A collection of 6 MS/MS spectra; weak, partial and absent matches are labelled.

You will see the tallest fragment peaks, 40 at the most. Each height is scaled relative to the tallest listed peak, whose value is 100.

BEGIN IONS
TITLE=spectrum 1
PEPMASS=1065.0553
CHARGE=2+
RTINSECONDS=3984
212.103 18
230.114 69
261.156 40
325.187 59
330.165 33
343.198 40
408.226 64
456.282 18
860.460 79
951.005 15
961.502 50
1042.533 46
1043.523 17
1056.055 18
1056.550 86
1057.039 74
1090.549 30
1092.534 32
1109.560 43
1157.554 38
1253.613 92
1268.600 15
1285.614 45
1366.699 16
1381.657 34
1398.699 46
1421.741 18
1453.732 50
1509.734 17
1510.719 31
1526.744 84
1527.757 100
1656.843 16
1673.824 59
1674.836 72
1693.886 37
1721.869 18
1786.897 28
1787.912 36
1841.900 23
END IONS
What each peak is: {"261.156": "y2 +NK", "408.226": "y3 +F", "1157.554": "y10", "1285.614": "y11 +Q", "1398.699": "y12 +L", "1526.744": "y14 +GA", "1673.824": "y15 +F", "1786.897": "y16 +L", "230.114": "b2 +QT", "343.198": "b3 +L", "456.282": "b4 +L", "1109.560": "b10", "1421.741": "b13 +AQI", "1721.869": "b16 +NSV", "1509.734": "y14-17", "212.103": "b2-18", "325.187": "b3-18", "1092.534": "b10-17", "1693.886": "a16", "1056.055": "precursor-18^2+", "1527.757": "y14 M+1", "1674.836": "y15 M+1", "1787.912": "y16 M+1"}
Peptide candidates: {"QTLLFGALQDAQINSVFNK, carrying a sodium ion in place of a proton (+21.982 Da) at an undetermined site": "fairly high, 90%"}

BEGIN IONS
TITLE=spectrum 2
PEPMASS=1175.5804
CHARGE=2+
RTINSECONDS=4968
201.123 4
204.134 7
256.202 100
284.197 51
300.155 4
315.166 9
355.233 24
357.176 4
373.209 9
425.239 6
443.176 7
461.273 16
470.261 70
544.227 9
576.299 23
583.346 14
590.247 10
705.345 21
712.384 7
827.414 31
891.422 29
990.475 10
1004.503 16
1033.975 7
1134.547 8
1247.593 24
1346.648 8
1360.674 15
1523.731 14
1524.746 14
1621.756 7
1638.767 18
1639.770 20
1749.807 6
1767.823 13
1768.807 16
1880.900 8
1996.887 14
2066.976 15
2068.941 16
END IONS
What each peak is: {"204.134": "y2 +GK", "461.273": "y4 +KE", "576.299": "y5 +D", "705.345": "y6 +E", "891.422": "y7 +W", "1004.503": "y8 +L", "1247.593": "y10 +NE", "1360.674": "y11 +L", "1523.731": "y12 +Y", "1638.767": "y13 +D", "1767.823": "y14 +E", "1880.900": "y15 +L", "2066.976": "y17 +AD", "1033.975": "y17^2+", "284.197": "b2 +(cam)-IL", "355.233": "b3 +A", "470.261": "b4 +D", "583.346": "b5 +L", "712.384": "b6 +E", "827.414": "b7 +D", "990.475": "b8 +Y", "1346.648": "b11 +LNE", "315.166": "y3-18", "1621.756": "y13-17", "1749.807": "y14-18", "256.202": "a2", "300.155": "int(LAD)", "357.176": "int(LNE)", "1524.746": "y12 M+1", "1639.770": "y13 M+1"}
Peptide candidates: {"(cam)-ILADLEDYLNELWEDKEGK": "medium, 75%", "something unlisted": "very low, 25%"}

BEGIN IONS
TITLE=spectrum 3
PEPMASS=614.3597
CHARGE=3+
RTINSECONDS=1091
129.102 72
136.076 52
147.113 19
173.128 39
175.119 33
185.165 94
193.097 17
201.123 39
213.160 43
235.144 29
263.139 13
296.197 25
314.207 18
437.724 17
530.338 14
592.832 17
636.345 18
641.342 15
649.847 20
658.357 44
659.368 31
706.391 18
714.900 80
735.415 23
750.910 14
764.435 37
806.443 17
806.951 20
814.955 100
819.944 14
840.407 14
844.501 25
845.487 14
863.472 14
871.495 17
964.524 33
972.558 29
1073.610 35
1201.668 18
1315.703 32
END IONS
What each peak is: {"147.113": "y1 +K", "530.338": "y4 +NLR", "844.501": "y6 +K(cam)E", "972.558": "y7 +Q", "1073.610": "y8 +T", "1201.668": "y9 +Q", "1315.703": "y10 +N", "658.357": "y10^2+", "714.900": "y11^2+ +I", "764.435": "y12^2+ +V", "814.955": "y13^2+ +T", "871.495": "y14^2+ +L", "213.160": "b2 +VL", "314.207": "b3 +T", "129.102": "y1-18", "649.847": "y10-17^2+", "706.391": "y11-17^2+", "806.443": "y13-17^2+", "296.197": "b3-18", "185.165": "a2", "173.128": "int(TV-28)", "201.123": "int(TV)", "806.951": "y13-17^2+ M+1"}
Peptide candidates: {"VLTVINQTQK(cam)ENLRK": "low, 55%", "VLTVINQTQKE(cam)NLRK": "very low, 20%", "something unlisted": "very low, 25%"}

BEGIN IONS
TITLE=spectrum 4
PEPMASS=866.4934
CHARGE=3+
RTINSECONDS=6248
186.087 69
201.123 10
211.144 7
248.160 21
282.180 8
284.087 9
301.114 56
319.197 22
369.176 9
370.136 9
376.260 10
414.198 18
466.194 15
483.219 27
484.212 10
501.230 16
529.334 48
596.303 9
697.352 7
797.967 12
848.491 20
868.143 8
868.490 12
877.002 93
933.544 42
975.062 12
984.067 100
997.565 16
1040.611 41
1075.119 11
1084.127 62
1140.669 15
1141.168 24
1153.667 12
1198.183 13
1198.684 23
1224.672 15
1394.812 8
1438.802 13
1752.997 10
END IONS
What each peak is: none made
Peptide candidates: unidentified

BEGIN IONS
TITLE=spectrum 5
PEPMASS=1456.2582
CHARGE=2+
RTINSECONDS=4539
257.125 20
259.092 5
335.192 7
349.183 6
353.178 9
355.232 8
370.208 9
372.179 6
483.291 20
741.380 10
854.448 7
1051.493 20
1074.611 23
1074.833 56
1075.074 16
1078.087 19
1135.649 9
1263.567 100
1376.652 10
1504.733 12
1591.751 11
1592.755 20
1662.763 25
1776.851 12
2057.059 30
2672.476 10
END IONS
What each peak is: {"335.192": "y3 +TSK", "1051.493": "y8", "1263.567": "y10 +PD", "1376.652": "y11 +L", "1504.733": "y13 +GA", "1591.751": "y14 +S", "1662.763": "y15 +A", "2057.059": "y19", "355.232": "b3 +ILQ", "483.291": "b4 +Q", "854.448": "b7 +IEE", "1135.649": "b10 +PLA", "257.125": "int(QQ)", "259.092": "int(EE)", "370.208": "int(LQQ)", "372.179": "int(IEE)", "1592.755": "y14 M+1"}
Peptide candidates: {"ILQQIEEPLALASGALPDWC(cam)EQLTSK via the M+1 peak": "fairly high, 90%"}
Order not fixed by the main ion series: I1-Q3, I5-E7, P8-A10, G14-A15, P17-D18, W19-L23, T24-K26

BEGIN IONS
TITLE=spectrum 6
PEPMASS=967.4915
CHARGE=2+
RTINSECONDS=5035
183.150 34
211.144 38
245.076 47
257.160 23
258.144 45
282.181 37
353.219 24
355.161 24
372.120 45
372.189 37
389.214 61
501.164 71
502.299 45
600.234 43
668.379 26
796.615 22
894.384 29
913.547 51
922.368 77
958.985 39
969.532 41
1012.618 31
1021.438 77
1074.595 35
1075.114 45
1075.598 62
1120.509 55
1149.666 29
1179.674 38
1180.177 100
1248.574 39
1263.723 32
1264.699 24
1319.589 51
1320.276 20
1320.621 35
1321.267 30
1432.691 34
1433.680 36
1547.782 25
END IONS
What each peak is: {"389.214": "y3 +NQK", "502.299": "y4 +L", "913.547": "y8", "1012.618": "y9 +V", "1149.666": "y10 +H", "1263.723": "y11 +N", "372.120": "b3 +C(pyrocam)LD", "501.164": "b4 +E", "600.234": "b5 +V", "922.368": "b8 +ANH", "1021.438": "b9 +V", "1120.509": "b10 +V", "1248.574": "b11 +Q", "1319.589": "b12 +A", "1432.691": "b13 +L", "257.160": "y2-18", "258.144": "y2-17", "372.189": "y3-17", "958.985": "precursor-17^2+", "245.076": "int(DE)"}
Peptide candidates: {"C(pyrocam)LDEVANHVVQALLNQK": "medium, 70%", "something unlisted": "very low, 30%"}

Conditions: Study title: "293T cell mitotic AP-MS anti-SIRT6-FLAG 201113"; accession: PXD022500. Species sampled: Homo sapiens. Paclitaxel-arrested 293T cells lysed, anti-FLAG immunoprecipitation, SDS-PAGE, in-gel tryptic digestion; nano-LC C18 120 min gradient, Q Exactive HF-X DDA, ion trap CID MS/MS; Sequest HT/Proteome Discoverer and SAINT scoring. Conditions of this sample: strain: HEK293T; material: cells; treatment: paclitaxel (mitotic arrest); time: mitosis; medium: DMEM with 10% fetal bovine serum; extract: anti-FLAG immunoprecipitation, in-gel digest. Cleavage enzyme: trypsin. The peptide ions were fragmented by HCD.